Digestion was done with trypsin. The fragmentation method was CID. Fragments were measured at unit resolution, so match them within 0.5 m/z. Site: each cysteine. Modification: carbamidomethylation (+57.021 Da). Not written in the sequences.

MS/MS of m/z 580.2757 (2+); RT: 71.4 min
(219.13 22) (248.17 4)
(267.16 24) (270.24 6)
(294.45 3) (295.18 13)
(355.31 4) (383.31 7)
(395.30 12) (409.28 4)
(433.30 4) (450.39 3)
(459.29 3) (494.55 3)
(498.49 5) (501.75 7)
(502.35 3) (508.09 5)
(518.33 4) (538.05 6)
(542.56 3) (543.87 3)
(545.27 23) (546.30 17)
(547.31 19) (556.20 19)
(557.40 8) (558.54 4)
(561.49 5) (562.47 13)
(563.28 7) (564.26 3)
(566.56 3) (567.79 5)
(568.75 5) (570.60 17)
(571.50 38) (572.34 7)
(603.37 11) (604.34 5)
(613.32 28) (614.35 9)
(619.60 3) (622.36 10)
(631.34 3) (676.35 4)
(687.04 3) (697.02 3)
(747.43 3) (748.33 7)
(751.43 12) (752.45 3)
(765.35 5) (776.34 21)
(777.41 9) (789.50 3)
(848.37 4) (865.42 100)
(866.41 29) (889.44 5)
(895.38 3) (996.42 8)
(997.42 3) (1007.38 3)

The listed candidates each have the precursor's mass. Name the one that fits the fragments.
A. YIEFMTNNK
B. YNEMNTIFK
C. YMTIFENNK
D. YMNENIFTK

Selected: D, YMNENIFTK. Ion matches (b and y): 2 for A, 7 for B, 5 for C and 13 for D.

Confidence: confident, 99%
Marked peaks:
* 865.42 = y7
* 571.50 = precursor-H2O^2+
* 866.41 = y7 13C
* 267.16 = a2
* 295.18 = b2
* 395.30 = y3
* 751.43 = y6
* 622.36 = y5
* 996.42 = y8 or b8-NH3
* 748.33 = b6-NH3
* 765.35 = b6
* 409.28 = b3
* 433.30 = y7^2+
* 248.17 = y2
* 895.38 = b7-NH3
* 752.45 = y6 13C
* 747.43 = b6-H2O